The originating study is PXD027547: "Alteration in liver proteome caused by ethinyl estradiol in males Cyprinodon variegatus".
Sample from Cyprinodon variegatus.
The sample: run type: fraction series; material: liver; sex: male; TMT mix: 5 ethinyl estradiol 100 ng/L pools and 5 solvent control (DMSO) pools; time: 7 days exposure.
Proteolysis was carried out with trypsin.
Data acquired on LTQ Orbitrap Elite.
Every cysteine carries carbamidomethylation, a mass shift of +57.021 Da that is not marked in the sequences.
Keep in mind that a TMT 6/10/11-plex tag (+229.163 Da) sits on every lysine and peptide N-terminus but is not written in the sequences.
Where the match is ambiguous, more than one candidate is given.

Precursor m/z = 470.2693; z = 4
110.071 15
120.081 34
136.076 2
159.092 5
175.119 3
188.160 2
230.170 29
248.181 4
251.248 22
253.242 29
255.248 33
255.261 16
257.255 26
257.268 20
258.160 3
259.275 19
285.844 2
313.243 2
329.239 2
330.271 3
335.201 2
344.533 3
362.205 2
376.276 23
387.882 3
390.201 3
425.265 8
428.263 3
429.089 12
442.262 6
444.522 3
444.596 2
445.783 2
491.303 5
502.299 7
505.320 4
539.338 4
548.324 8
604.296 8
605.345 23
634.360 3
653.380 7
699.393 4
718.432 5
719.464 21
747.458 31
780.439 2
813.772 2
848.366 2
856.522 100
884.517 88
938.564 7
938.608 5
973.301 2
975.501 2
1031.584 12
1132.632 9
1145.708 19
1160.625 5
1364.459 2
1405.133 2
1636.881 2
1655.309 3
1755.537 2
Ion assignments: imm H (110.071) | imm F (120.081) | tag ion (230.170) | b4+++ (344.533) | a1 (362.205) | y1 (376.276) | b1 (390.201) | y2 (491.303) | y3 (548.324) | y4 (605.345) | y5 (718.432) | a2 (719.464) | b2 (747.458) | a3 (856.522) | b3 (884.517) | b4 (1031.584) | a5 (1132.632) | b5 (1160.625)
Top candidate: CKHFELGGDK
Chance of being right: 0.99
Mods: only the fixed ones
Precursor mass error: +2.3 ppm
Share of listed intensity explained: 56%
Bond coverage: 9 of 9
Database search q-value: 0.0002
Measured neutral mass: 1877.048 Da